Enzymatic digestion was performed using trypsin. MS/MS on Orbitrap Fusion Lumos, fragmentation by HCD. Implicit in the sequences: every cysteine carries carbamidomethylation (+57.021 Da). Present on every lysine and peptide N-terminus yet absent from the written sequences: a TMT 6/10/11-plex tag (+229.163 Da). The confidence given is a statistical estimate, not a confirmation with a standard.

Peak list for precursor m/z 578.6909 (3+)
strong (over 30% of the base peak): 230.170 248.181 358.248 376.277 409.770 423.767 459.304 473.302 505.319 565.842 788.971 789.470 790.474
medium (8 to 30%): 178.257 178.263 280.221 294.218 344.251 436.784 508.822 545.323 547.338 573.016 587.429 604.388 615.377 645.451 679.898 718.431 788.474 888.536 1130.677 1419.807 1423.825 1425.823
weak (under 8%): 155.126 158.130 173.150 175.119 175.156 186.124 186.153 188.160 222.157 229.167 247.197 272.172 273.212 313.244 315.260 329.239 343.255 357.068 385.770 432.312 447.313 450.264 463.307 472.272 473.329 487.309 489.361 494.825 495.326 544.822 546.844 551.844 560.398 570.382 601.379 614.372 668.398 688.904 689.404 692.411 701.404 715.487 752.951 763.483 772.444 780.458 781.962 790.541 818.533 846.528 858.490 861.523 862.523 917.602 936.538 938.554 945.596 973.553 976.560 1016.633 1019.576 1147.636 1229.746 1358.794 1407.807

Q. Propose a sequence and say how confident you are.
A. KQMVANVEK
Confidence: 0.99

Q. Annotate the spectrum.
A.
cleaved tag 230.170
b1 2+ 294.218
b2 2+ 358.248
y1 376.277
b3 2+ 423.767
b4 2+ 473.302
y2-H2O 487.309
y2 505.319
b5 2+ 508.822
b6 2+ 565.842
prec-NH3 3+ 573.016
b1 587.429
y3 604.388
b7 2+ 615.377
b8 2+ 679.898
y4-NH3 701.404
b2 715.487
y4 718.431
y5-NH3 772.444
y5 789.470
a3 818.533
b3 846.528
y6 888.536
a4 917.602
b4 945.596
b5 1016.633
y7 1019.576
b6 1130.677
y8 1147.636
b7 1229.746
b8 1358.794

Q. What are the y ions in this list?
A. y1, y2, y3, y4, y5, y6, y7 and y8.

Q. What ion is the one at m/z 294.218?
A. m/z 294.218 = b1 2+; the first residue (K), charge 2+.

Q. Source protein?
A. Vesicle transport through interaction with t-SNAREs homolog 1A isoform X1 (Vti1a, A0A9J7JKK0), residues 35 to 43.

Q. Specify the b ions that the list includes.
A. b1, b2, b3, b4, b5, b6, b7 and b8.